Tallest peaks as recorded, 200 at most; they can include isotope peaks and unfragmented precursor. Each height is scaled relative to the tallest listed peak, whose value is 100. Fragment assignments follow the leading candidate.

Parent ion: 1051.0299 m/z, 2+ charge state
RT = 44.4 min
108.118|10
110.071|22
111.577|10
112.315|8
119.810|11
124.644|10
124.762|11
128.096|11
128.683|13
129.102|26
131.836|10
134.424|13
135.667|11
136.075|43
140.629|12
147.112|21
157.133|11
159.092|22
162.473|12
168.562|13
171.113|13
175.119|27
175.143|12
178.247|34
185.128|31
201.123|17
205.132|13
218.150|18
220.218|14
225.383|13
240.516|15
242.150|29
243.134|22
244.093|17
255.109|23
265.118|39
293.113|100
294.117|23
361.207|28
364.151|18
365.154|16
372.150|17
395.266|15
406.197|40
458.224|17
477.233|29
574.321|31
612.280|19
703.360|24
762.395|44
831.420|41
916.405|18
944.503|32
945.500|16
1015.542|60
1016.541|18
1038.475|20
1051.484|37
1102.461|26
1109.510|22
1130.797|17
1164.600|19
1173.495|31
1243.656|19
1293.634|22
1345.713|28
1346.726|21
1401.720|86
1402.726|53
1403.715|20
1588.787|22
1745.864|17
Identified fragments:
mz,ion
147.11,y1 +K
218.15,y2 +A
361.21,y3 +E(me)
574.32,y5 +NV
703.36,y6 +E
831.42,y7 +Q
944.50,y8 +L
1015.54,y9 +A
1243.66,y11 +DI
1401.72,y13 +GT
1745.86,y16 +GTW
242.15,b3 +AAV
129.10,y1-H2O
201.12,y2-NH3
372.15,internal-QEN
159.09,immonium W
945.50,y8 isotope
1016.54,y9 isotope
1402.73,y13 isotope
Suggested sequence: AAVNGTWGTDIALQENVE(me)AK
Assignment confidence: 0.90
Calculated mass: 2100.0487 Da; Error: -1.7 ppm; Intensity explained: 34%; Backbone bonds with an ion: 12 of 19; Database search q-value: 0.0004; Residues the ladder does not order: A1-V3, G5-W7, G8-T9, D10-I11, N16-V17

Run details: The sample material stems from Prevotella intermedia ATCC 25611 = DSM 20706. Experimental condition: strain: ATCC 25611. Protease used: trypsin. The instrument used was Orbitrap Fusion Lumos.